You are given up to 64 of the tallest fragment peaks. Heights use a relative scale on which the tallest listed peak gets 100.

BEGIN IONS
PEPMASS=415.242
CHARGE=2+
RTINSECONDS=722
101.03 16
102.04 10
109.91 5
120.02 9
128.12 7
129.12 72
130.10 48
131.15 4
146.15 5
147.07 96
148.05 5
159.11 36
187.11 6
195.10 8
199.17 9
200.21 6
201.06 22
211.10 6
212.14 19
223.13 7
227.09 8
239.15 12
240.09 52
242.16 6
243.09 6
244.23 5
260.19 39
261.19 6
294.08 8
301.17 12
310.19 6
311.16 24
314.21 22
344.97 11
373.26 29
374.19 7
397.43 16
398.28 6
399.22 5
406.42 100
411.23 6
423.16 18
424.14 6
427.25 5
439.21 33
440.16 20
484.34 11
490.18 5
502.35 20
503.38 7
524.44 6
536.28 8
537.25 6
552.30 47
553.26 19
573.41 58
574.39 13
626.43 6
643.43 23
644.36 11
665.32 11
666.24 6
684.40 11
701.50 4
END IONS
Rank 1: QQAELIK - confident
Modifications: none; Elemental formula: C36H64N10O12; Monoisotopic mass: 828.4705 Da; Explained intensity: 59%; Protein match: Protein-arginine kinase (mcsB, B8I5P6); Residues: 39-45; Protein's organism: Ruminiclostridium cellulolyticum; Neutral mass: 828.469 Da; Order not shown by the fragments: none
Ions assigned:
| m/z | ion |
|---|---|
| 101.03 | a1 |
| 129.12 | y1-H2O |
| 147.07 | y1 |
| 239.15 | b2-H2O |
| 240.09 | b2-NH3 |
| 242.16 | y2-H2O |
| 260.19 | y2 |
| 310.19 | b3-H2O |
| 311.16 | b3-NH3 |
| 373.26 | y3 |
| 374.19 | y3 isotope |
| 406.42 | precursor-H2O(2+) |
| 439.21 | b4-H2O |
| 484.34 | y4-H2O |
| 502.35 | y4 |
| 503.38 | y4 isotope |
| 552.30 | b5-H2O |
| 573.41 | y5 |
| 574.39 | y5 isotope |
| 665.32 | b6-H2O |
| 684.40 | y6-NH3 |
| 701.50 | y6 |

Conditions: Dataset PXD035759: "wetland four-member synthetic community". Protein digestion was performed with trypsin. Which instrument and fragmentation? LTQ Orbitrap Elite and HCD. Fragment m/z values are accurate only to about 0.5.